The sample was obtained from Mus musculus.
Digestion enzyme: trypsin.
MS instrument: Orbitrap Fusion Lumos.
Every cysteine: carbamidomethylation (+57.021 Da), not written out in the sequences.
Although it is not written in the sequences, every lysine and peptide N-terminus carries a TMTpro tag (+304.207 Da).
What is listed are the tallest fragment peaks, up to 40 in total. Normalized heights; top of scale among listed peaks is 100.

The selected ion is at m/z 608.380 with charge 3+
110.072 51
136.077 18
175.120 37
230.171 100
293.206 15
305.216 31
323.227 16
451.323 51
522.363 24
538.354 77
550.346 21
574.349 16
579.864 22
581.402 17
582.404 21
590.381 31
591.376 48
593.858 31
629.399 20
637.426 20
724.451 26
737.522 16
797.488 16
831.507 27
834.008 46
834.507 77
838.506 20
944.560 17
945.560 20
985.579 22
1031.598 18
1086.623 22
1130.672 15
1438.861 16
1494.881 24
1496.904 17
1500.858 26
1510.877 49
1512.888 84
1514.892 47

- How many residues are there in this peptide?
  8 residues long.

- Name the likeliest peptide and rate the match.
  KTFNSVSK (confidence 99%)

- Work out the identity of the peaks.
  305.22 whole tag; 451.32 y1; 538.35 y2; 550.35 b4²⁺; 593.86 b5²⁺; 637.43 y3; 724.45 y4; 737.52 b1; 838.51 y5; 985.58 y6; 1086.62 y7

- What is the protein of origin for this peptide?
  Gamma-aminobutyric acid receptor subunit alpha-1 (Gabra1, P62812), residues 410 to 417; it is shared, with other genes numbering 2.

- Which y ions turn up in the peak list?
  y1, y2, y3, y4, y5, y6 and y7.

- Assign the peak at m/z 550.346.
  Ion: b4²⁺. m/z: 550.346. Corresponds to the first 4 residues (KTFN), charge 2+.

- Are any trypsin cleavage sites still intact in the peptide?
  Missed after K1; count 1.